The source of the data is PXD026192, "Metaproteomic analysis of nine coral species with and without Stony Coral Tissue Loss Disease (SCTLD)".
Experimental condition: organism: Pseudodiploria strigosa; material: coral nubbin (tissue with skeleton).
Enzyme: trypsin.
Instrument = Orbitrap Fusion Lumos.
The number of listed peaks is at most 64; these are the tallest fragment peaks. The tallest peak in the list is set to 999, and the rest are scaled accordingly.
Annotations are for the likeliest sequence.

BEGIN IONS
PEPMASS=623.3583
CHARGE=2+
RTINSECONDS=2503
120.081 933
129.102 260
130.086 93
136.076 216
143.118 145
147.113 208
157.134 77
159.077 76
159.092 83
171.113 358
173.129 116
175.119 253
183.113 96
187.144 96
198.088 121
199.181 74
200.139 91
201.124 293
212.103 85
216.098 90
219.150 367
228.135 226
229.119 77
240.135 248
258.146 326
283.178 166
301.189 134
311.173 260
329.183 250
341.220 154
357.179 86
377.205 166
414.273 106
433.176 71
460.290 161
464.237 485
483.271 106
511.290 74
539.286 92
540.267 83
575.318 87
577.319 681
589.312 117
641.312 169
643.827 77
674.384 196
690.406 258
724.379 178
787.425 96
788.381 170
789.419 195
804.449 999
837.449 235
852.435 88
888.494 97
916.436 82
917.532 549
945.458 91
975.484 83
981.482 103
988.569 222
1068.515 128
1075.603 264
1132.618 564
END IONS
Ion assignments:
| m/z | ion |
|---|---|
| 804.449 | y7 |
| 577.319 | y5 |
| 1132.618 | y11 |
| 917.532 | y8 |
| 464.237 | y4 |
| 171.113 | b2 |
| 258.146 | b3 |
| 201.124 | LS internal |
| 1075.603 | y10 |
| 129.102 | y1-H2O |
| 311.173 | b4-H2O |
| 690.406 | y6 |
| 329.183 | b4 |
| 240.135 | b3-H2O |
| 228.135 | IN internal |
| 988.569 | y9 |
| 147.113 | y1 |
| 377.205 | y3 |
| 341.220 | INI internal |
| 143.118 | a2 |
| 301.189 | a4 |
| 198.088 | GSA-H2O internal |
| 173.129 | LS-CO internal |
| 183.113 | LS-H2O internal |
| 787.425 | y7-NH3 |
| 130.086 | y1-NH3 |
| 539.286 | b6-NH3 |
| 200.139 | IN-CO internal |
| 216.098 | GSA internal |
| 159.077 | SA internal |
Rank 1: LGSAINILSTEK
Estimated confidence: high, 99%
Could also be: n/a
Calculated monoisotopic mass: 1244.6976 Da
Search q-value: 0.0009
Order not shown by the fragments: T10-E11